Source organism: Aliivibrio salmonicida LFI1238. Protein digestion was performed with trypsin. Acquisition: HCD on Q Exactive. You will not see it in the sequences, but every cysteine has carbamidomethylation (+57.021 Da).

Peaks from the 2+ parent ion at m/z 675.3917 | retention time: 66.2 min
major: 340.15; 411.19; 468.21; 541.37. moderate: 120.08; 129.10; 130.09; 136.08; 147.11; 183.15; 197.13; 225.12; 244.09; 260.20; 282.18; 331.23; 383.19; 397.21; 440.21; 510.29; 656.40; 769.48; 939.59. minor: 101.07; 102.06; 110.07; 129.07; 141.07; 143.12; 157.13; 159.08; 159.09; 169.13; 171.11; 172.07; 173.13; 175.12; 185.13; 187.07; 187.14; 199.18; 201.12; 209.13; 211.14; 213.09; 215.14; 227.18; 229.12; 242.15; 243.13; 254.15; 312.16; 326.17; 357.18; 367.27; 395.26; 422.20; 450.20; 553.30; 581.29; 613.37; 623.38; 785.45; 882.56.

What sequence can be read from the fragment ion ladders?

With m/z 675.3917 and charge 2+, the precursor has a neutral mass of 1348.769 Da.

The y series is read from the C-terminus and starts from water plus a proton (19.018):
y1 147.11: +128.09 = K
y2 260.20: +113.09 = L/I
y3 331.23: +71.03 = A
y5 541.37: +210.14 = maybe L/I + P; order not shown
y6 656.40: +115.03 = D
y7 769.48: +113.08 = L/I
y8 882.56: +113.08 = L/I
y9 939.59: +57.03 = G
From the final y ion to the full peptide (MH+): 410.19 = a stretch of undetermined residues

b-ion ladder, read starting at the N-terminus, from a single proton (1.007):
b 225.12: +224.11 = a stretch of undetermined residues
b 340.15: +115.03 = D
b 411.19: +71.04 = A
b 468.21: +57.02 = G
b 581.29: +113.08 = L/I

These singly charged ions give only part of the sequence: <224.11>DAGLLD<210.14>ALK. Read L as L or I.

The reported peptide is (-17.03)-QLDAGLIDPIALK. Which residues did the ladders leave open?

The gap of 224.11 is (-17.03)-QL, calculated 224.116.
The gap of 210.14 is PI, calculated 210.137.
Peptide mass: 1348.760 Da (calculated).

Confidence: 90%
Interpreted peaks:
- 101.07: Q immonium
- 129.07: int. AG
- 129.10: y1-18
- 130.09: y1-17
- 143.12: int. GL-28
- 147.11: y1
- 157.13: int. IA-28
- 159.08: int. DA-28
- 171.11: int. GL
- 183.15: int. PI-28
- 185.13: int. IA
- 187.07: int. DA
- 197.13: a2
- 199.18: int. LI-28
- 201.12: int. LD-28
- 211.14: int. PI
- 213.09: int. DP
- 225.12: b2
- 227.18: int. LI
- 229.12: int. LD
- 242.15: int. AGL
- 244.09: int. DAG
- 260.20: y2
- 282.18: int. PIA
- 312.16: a3
- 326.17: int. IDP
- 331.23: y3
- 340.15: b3
- 357.18: int. LDAG
- 383.19: a4
- 395.26: int. PIAL
- 397.21: int. DPIA
- 411.19: b4
- 440.21: a5
- 450.20: b5-18
- 468.21: b5
- 541.37: y5
- 553.30: a6
- 581.29: b6
- 656.40: y6
- 769.48: y7
- 882.56: y8
- 939.59: y9